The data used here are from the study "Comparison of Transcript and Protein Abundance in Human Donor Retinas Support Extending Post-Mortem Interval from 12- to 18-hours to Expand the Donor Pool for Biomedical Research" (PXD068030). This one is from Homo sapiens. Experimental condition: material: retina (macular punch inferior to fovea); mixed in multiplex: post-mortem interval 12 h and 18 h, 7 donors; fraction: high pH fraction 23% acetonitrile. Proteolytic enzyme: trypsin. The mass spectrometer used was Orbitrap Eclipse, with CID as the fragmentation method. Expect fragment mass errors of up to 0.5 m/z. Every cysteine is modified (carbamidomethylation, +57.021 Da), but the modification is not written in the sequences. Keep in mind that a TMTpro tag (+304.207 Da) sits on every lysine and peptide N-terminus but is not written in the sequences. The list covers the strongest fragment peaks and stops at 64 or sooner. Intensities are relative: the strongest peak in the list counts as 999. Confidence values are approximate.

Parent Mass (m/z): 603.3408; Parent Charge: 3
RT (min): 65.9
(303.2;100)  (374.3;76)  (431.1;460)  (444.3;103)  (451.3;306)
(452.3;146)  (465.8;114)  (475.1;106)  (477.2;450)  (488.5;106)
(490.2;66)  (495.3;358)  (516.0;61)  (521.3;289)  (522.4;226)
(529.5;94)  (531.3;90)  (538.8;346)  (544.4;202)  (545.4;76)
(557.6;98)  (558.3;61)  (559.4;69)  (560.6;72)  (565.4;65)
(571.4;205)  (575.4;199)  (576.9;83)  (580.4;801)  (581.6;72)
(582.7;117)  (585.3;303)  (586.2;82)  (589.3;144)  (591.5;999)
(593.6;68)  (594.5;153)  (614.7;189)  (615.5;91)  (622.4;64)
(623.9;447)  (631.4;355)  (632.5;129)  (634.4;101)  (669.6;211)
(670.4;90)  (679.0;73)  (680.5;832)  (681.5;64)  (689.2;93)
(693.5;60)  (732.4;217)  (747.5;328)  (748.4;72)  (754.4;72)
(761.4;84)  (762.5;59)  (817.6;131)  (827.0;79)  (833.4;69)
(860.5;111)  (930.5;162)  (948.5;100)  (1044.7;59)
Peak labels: 680.5 is b10-H2O++, 580.4 is b8-H2O++, 431.1 is y3, 623.9 is b9-H2O++, 631.4 is y5, 538.8 is b7++, 747.5 is b4, 521.3 is b2, 732.4 is y6, 544.4 is y4, 930.5 is y8-H2O, 589.3 is b8++, 817.6 is b12++, 632.5 is y5 isotope, 465.8 is y8-H2O++, 860.5 is b5, 475.1 is y8++, 488.5 is b6++, 634.4 is b3, 303.2 is y2, 948.5 is y8, 531.3 is y9++, 545.4 is y4 isotope, 679.0 is y12-H2O++, 748.4 is b4 isotope, 833.4 is y7
Plausible peptides:
1) ESLLLDTTSLQQR | 0.99
Modifications: only the fixed ones; Calculated mass: 1807.0012 Da; Intensity explained: 51%; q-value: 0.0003; Taxon: Homo sapiens; Residues whose order the peaks leave open: E1-S2